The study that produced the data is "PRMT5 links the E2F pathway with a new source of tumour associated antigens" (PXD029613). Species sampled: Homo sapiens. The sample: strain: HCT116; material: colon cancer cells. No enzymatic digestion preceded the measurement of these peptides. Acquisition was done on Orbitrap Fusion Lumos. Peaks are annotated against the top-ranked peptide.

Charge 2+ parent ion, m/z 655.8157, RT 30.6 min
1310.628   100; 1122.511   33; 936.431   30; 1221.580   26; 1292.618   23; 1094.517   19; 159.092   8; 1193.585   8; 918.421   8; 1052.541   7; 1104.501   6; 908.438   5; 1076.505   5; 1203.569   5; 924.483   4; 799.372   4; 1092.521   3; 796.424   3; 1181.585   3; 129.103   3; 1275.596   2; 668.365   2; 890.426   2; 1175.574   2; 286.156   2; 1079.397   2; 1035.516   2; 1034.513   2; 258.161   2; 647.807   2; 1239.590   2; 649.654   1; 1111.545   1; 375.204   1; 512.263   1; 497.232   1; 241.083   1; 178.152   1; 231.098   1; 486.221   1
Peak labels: 375.204: y3+, 512.263: y4+, 668.365: y5+, 796.424: y6+, 924.483: y7+, 1052.541: y8+, 1181.585: y9+, 799.372: b6+, 936.431: b7+, 1122.511: b8+, 1221.580: b9+, 1035.516: y8-NH3+, 241.083: b2-H2O+, 918.421: b7-H2O+, 1104.501: b8-H2O+, 1203.569: b9-H2O+, 231.098: a2+, 908.438: a7+, 1094.517: a8+, 1193.585: a9+, 1310.628: precursor+, 258.161: WV-CO internal, 286.156: WV internal, 159.092: immonium W
Best hit: EEQQQRHWVA (prob. 0.99)
Theoretical neutral mass: 1309.6163 Da
Intensity explained: 84%
Cleavages seen: 9 of 9
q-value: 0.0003